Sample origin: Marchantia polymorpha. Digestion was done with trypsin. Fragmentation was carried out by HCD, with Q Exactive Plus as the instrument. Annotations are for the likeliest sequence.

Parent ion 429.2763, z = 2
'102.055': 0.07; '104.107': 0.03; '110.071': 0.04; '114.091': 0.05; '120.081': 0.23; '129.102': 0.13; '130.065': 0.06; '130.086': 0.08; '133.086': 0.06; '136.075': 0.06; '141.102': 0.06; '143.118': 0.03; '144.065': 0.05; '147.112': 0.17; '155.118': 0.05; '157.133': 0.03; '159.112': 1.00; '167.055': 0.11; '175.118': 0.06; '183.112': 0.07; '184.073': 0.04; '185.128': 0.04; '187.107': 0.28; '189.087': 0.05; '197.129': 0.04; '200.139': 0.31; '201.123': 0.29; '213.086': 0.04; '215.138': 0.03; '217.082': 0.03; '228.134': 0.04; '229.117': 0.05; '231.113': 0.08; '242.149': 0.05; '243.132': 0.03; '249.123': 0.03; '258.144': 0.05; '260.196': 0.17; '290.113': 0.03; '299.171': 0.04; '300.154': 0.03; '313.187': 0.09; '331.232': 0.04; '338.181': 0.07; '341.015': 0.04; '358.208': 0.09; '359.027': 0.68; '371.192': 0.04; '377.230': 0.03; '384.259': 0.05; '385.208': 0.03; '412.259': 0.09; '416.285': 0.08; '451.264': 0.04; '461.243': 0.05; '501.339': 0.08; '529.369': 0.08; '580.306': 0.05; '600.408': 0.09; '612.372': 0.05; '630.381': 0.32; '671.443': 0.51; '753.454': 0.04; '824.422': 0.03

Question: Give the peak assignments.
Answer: 147.11 (y1 +K), 260.20 (y2 +L), 416.29 (y4 +GV), 529.37 (y5 +I), 600.41 (y6 +A), 671.44 (y7 +A), 187.11 (b2 +SV), 258.14 (b3 +A), 129.10 (y1-H2O), 130.09 (y1-NH3), 159.11 (a2), 242.15 (internal VAA), 313.19 (internal AAIG)

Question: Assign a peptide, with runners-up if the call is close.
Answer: SVAAIGVLK - 99%

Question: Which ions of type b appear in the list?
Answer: b2 and b3.